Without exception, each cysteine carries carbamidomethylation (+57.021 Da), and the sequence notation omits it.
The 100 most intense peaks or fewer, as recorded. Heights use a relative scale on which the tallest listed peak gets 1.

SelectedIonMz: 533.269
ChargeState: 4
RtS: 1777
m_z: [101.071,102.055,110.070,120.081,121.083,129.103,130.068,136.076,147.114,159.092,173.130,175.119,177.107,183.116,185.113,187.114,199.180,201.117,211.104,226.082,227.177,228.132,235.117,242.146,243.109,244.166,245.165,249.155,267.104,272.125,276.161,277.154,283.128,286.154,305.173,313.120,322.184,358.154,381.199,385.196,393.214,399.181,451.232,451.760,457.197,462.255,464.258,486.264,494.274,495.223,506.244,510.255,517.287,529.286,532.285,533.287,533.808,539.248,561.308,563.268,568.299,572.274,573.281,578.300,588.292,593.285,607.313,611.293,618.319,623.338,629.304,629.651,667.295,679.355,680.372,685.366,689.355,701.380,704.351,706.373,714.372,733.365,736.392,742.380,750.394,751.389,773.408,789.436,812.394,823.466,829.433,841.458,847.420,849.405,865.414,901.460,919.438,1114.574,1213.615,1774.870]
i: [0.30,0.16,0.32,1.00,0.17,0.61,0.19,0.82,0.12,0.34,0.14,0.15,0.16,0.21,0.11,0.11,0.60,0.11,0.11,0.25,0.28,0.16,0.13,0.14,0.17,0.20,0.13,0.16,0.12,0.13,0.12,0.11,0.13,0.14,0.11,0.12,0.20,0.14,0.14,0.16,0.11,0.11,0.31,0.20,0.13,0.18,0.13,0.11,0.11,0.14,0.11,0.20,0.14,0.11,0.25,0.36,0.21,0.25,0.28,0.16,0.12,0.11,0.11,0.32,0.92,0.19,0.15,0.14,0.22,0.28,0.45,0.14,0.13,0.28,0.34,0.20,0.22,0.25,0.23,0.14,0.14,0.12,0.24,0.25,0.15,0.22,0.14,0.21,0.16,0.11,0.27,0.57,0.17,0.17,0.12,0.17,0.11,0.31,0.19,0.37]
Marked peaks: 175.119 y(1) +R, 322.184 y(2) +F, 451.232 y(3) +E, 588.292 y(4) +H, 701.380 y(5) +I, 829.433 y(6) +Q, 277.154 y(6)+++, 1114.574 y(9) +DGL, 1213.615 y(10) +V, 607.313 y(10)++, 704.351 y(12)++ +GH, 573.281 y(14)+++ +FY, 1774.870 y(15) +G, 228.132 b(2) +IN, 812.394 y(6)-NH3, 211.104 b(2)-NH3, 272.125 internal VDG, 358.154 internal YGH, 101.071 immonium Q, 102.055 immonium E, 110.070 immonium H, 120.081 immonium F, 136.076 immonium Y, 121.083 immonium F isotope
Peptide: INQGFYGHVDGLQIHEFR (confidence 0.99)
Modifications: none
Calculated monoisotopic mass: 2129.0443 Da
Share of listed intensity explained: 32%
From protein: Serine/threonine protein phosphatase 2A regulatory subunit B''beta-like (E5676_scaffold105G00860, A0A5A7U8K3)
Taxon: Cucumis melo
Measured neutral mass: 2129.047 Da
Residues whose order the peaks leave open: I1-N2, F5-Y6, G7-H8, D10-L12

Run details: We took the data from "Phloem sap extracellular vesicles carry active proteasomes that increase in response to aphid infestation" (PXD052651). The biological material was derived from Cucumis melo var. momordica. The sample: material: phloem sap extracellular vesicles. Digestion enzyme: trypsin. Instrument of acquisition: TripleTOF 5600.